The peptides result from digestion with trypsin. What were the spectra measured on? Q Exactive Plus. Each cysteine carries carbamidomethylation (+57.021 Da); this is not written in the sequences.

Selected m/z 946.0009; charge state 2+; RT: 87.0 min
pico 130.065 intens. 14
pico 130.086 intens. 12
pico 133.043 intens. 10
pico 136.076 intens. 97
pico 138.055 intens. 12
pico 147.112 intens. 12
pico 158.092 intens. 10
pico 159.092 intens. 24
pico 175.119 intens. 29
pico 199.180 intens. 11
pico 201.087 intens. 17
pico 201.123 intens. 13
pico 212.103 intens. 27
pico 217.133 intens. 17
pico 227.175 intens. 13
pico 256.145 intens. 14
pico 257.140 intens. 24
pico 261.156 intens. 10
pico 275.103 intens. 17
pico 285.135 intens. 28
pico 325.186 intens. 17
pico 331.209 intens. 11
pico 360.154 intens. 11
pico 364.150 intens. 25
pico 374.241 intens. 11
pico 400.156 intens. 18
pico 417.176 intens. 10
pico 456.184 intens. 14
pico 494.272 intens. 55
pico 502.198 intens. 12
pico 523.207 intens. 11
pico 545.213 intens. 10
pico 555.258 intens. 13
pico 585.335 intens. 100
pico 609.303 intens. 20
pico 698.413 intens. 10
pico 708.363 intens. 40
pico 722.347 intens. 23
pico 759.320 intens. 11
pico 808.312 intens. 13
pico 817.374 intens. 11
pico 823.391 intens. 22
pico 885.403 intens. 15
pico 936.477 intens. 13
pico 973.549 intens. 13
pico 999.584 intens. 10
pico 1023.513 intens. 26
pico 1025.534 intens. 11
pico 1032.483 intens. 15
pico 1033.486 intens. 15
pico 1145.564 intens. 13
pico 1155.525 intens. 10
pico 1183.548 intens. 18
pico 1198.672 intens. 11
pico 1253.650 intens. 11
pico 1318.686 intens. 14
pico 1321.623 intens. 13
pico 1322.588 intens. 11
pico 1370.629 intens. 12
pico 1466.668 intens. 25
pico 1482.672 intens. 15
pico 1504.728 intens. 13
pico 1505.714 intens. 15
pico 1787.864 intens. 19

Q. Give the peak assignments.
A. 130.09 is y(1)-NH3 | 136.08 is Y immonium | 147.11 is y(1) | 159.09 is W immonium | 201.09 is b(2) | 261.16 is y(2) | 325.19 is internal-IPN | 364.15 is b(3) | 374.24 is y(3) | 585.34 is y(5) | 698.41 is y(6) | 999.58 is y(9)

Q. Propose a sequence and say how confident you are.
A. AEYLQTWSTLIPNINK
Confidence: 0.99

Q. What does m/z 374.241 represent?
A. The peak at m/z 374.241 is assigned to y(3), which represents the last 3 residues (INK), charge 1+.

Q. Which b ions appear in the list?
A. b2 and b3.